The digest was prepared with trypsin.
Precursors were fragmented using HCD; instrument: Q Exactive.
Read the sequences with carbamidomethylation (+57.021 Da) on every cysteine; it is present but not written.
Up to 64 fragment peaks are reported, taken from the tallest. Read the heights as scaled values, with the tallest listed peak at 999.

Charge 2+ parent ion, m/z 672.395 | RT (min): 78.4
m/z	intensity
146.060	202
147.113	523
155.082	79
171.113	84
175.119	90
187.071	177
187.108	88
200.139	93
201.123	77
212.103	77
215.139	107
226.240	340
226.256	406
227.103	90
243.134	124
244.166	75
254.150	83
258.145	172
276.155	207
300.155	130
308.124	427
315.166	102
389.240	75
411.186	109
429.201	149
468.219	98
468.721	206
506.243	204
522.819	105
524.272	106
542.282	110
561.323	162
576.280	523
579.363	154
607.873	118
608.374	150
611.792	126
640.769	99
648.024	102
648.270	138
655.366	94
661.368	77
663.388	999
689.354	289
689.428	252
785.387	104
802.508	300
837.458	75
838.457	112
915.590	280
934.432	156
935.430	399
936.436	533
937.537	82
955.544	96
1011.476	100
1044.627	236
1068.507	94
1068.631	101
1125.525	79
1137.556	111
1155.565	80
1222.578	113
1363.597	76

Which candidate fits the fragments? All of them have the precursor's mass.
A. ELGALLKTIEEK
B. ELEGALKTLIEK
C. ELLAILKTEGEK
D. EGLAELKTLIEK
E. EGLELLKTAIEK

E: EGLELLKTAIEK. b and y ions matched: 8 for A, 9 for B, 5 for C, 11 for D and 18 for E.

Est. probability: 99%
Fragment matches: 147.113 (y1+); 171.113 (int. GL); 187.071 (b2+); 215.139 (int. LE-CO); 243.134 (int. LE); 258.145 (y2-H2O+); 276.155 (y2+); 300.155 (b3+); 389.240 (y3+); 411.186 (b4-H2O+); 429.201 (b4+); 522.819 (y9++); 524.272 (b5-H2O+); 542.282 (b5+); 561.323 (y5+); 579.363 (y10++); 607.873 (y11++); 608.374 (y11++ isotope); 655.366 (b6+); 663.388 (precursor-H2O++); 689.428 (y6+); 802.508 (y7+); 915.590 (y8+); 937.537 (b9-H2O+); 955.544 (b9+); 1044.627 (y9+); 1068.631 (b10+)